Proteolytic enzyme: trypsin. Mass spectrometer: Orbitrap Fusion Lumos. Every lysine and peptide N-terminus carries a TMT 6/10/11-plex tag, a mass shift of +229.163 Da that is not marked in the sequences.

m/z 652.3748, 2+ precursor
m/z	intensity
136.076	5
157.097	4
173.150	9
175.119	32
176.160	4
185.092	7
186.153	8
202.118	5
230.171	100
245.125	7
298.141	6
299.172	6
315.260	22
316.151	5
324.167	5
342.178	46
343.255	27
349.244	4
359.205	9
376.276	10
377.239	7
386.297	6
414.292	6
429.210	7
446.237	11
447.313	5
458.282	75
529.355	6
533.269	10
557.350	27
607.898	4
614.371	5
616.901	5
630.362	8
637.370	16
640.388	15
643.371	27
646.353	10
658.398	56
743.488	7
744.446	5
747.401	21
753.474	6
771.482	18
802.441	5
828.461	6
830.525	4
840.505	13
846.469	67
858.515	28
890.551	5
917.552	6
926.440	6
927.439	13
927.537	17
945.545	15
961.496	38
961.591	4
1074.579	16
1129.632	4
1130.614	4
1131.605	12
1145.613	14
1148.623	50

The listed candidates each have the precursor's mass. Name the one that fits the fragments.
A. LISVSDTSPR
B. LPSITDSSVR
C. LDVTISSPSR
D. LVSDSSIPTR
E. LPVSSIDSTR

Candidate C. The matched b and y ions number 6 for A, 4 for B, 16 for C, 5 for D and 4 for E.

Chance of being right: 99%
Matched peaks: int(SP-28) 157.097; y1 175.119; int(SP) 185.092; tag ion 230.171; y2-17 245.125; int(DVT-18) 298.141; a1 315.260; int(DVT) 316.151; y3-17 342.178; b1 343.255; y3 359.205; y4-17 429.210; y4 446.237; b2 458.282; a3 529.355; y5 533.269; b3 557.350; b4-18 640.388; precursor-18^2 643.371; y6 646.353; b4 658.398; a5 743.488; y7 747.401; b5-18 753.474; b5 771.482; y8-18 828.461; a6 830.525; b6-18 840.505; y8 846.469; b6 858.515; a7 917.552; b7-18 927.537; b7 945.545; y9 961.496; b9 1129.632